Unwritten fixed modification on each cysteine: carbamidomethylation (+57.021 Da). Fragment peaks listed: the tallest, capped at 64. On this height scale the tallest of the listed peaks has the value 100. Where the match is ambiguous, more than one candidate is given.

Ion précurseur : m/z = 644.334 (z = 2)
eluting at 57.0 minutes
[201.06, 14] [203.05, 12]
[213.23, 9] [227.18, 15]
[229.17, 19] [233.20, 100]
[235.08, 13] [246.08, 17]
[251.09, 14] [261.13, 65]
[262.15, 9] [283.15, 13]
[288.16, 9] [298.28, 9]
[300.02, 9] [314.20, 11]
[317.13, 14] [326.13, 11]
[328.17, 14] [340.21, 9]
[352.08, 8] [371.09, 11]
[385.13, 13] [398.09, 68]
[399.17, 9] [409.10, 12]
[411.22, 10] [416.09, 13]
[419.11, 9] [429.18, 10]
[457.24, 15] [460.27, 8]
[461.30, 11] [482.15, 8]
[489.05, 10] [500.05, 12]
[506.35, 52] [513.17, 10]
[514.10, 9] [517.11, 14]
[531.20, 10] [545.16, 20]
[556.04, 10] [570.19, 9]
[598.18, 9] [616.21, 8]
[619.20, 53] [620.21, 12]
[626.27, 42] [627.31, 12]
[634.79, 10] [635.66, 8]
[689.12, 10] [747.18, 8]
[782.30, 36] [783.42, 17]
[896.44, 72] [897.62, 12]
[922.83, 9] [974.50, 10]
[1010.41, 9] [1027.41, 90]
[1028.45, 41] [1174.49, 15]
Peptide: LFMNYLSMIR
Match probability: 99%
Mods: none | Elemental formula: C59H94N14O14S2 | Calculated monoisotopic mass: 1286.6515 Da | Measured neutral mass: 1286.653 Da | Stretches of unproven order: N4-Y5, L6-S7, I9-R10
What each peak is: a_2 at 233.20, b_2 at 261.13, y_2 at 288.16, y_3 at 419.11, b_4-NH3 at 489.05, y_4 or b_4 at 506.35, y_5 at 619.20, y_5 isotope at 620.21, y_6 or b_6 at 782.30, y_7 at 896.44, y_7 isotope at 897.62, y_8-NH3 at 1010.41, y_8 at 1027.41, y_8 isotope at 1028.45, y_9 at 1174.49

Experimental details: The origin of the sample is Bacillus subtilis subsp. subtilis NCIB 3610 = ATCC 6051 = DSM 10. Experimental condition: strain: NCIB 3610; material: pellicle biofilm cells; time: 32 h. The proteins underwent trypsin digestion. Fragmentation: HCD. The fragment scans are low resolution (about ±0.5 m/z).